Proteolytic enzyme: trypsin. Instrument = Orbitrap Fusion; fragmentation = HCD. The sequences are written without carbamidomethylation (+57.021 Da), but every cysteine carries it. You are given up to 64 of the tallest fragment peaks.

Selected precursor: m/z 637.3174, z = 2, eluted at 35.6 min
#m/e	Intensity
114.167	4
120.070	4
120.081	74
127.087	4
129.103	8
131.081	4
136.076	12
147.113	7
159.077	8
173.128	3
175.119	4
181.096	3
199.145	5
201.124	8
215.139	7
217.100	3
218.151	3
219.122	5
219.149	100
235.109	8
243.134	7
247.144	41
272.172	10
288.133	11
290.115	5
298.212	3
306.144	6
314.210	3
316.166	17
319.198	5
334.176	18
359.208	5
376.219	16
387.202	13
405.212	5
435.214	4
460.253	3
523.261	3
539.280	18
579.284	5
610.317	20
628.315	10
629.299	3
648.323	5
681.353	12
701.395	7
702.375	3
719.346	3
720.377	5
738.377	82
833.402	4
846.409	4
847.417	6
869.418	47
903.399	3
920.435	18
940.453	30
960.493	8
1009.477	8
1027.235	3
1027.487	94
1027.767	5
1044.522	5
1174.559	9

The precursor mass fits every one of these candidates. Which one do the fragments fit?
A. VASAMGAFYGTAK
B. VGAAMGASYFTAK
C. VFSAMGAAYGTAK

VFSAMGAAYGTAK, labeled C. Matches among the b and y ions: 6 for A, 4 for B and 16 for C.

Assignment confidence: 99%
Peak assignments: imm(F) (120.08), y1-18 (129.10), internal-SA-28 (131.08), imm(Y) (136.08), y1 (147.11), internal-SA (159.08), y2-17 (201.12), y2 (218.15), a2 (219.15), internal-FS (235.11), b2 (247.14), internal-FSA-18 (288.13), internal-SAM (290.12), internal-FSA (306.14), b3-18 (316.17), y3 (319.20), b3 (334.18), y4 (376.22), b4-18 (387.20), b4 (405.21), y9^2 (435.21), y5 (539.28), y6 (610.32), precursor-18^2 (628.32), y7 (681.35), y8 (738.38), y9 (869.42), y10 (940.45), y11-18 (1009.48), y11 (1027.49), y12 (1174.56)